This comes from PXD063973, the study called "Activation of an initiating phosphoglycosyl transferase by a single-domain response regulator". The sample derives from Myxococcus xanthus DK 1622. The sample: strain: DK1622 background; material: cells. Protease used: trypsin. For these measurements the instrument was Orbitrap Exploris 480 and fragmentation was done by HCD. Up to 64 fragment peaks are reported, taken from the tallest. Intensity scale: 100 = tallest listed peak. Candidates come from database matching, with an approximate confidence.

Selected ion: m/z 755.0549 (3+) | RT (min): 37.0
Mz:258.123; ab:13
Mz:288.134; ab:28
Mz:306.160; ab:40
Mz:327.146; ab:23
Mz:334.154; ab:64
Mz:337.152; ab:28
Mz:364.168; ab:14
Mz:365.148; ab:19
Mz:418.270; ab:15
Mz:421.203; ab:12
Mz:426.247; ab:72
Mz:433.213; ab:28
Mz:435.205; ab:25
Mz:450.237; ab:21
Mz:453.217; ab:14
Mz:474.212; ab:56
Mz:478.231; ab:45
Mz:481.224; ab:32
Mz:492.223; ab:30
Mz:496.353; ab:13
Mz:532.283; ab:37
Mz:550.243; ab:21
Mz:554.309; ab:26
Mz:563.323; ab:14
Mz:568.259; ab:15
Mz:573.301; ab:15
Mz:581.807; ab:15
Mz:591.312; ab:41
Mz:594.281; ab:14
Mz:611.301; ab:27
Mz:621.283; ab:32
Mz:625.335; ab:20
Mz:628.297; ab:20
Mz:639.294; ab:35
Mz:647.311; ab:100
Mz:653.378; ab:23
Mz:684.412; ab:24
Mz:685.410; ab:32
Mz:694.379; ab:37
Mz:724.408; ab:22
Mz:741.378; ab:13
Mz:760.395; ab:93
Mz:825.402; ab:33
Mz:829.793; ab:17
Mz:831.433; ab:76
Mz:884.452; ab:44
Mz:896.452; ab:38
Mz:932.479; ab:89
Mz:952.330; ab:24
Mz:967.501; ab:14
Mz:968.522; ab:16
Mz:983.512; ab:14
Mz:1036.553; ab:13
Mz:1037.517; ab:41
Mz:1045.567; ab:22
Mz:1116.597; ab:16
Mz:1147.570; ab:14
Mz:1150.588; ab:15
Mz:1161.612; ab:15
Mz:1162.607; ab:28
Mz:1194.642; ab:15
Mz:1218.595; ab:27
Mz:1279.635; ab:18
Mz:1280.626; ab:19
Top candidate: SGGYLIIDQAEALTAIDVNSGR - 0.99
Modified residues: none; Formula: C97H159N27O35; Calculated mass: 2262.1492 Da; Share of listed intensity explained: 39%; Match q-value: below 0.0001; Neutral mass: 2262.143 Da
Fragment assignments: 433.21 y4; 532.28 y5; 647.31 y6; 760.40 y7; 831.43 y8; 932.48 y9; 1045.57 y10; 1116.60 y11; 365.15 b4; 478.23 b5; 591.31 b6; 1147.57 b11; 1218.60 b12; 884.45 y17-18(2+); 573.30 b6-18; 337.15 a4; 450.24 a5; 563.32 a6
Likely interfering peptide: WPDLLPEADIEVC[Carbamidomethyl]AVQPPGR, 3+, precursor 754.71. Ions: 426.25 y4; 625.34 b5; 653.38 y6; 724.41 y7; 983.51 y9